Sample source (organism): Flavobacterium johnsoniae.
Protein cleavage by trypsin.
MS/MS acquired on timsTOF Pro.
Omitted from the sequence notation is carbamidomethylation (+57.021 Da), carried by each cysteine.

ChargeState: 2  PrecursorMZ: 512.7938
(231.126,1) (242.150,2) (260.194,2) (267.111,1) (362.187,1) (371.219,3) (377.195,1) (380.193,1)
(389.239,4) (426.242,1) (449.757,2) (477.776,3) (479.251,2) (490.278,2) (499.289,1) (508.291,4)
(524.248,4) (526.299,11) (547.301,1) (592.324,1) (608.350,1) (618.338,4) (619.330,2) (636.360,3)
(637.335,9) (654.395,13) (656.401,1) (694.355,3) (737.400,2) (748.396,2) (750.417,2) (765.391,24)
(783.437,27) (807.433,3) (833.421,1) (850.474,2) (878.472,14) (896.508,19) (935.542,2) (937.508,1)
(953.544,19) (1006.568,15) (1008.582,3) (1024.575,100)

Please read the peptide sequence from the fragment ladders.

Precursor neutral mass is 1023.573 Da (m/z 512.7938, charge state 2+).

With water plus a proton (19.018) as the starting point, the y ladder from the C-terminus reads:
y2 260.194: +241.176 = a mass that would fit K + L/I
y3 389.239: +129.045 = E
y4 526.299: +137.060 = H
y5 654.395: +128.096 = K
y6 783.437: +129.042 = E
y8 953.544: +170.107 = a mass that would fit A + V, or G + L/I
End of the y ladder to MH+: 71.04 = A

From the N-terminus, the b series, with one proton (1.007) as its origin:
b(n) 242.150: +241.143 = a mass that would fit L/I + Q
b(n) 499.289: +257.139 = a mass that would fit E + K, or R + T
b(n) 765.391: +266.102 = a mass that would fit E + H
b(n) 878.472: +113.081 = L/I
Between the last b ion and the whole peptide (MH+ - H2O): 128.10 = K

Result: A[170.107 Da]EKHELK, incomplete where a mass is shown. I and L are not distinguished.

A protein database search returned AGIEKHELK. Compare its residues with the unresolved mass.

170.107 Da is GI, whose residues add up to 170.106.
Peptide mass: 1023.571 Da (calculated).

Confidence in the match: high
Fragment annotation: 260.19 -> y2, 389.24 -> y3, 526.30 -> y4, 654.40 -> y5, 783.44 -> y6, 953.54 -> y8, 242.15 -> b3, 499.29 -> b5, 765.39 -> b7, 878.47 -> b8, 508.29 -> y4-H2O, 618.34 -> b6-H2O, 737.40 -> a7, 850.47 -> a8, 1024.58 -> parent, 267.11 -> int(HE), 380.19 -> int(HEL), 524.25 -> int(EKHE)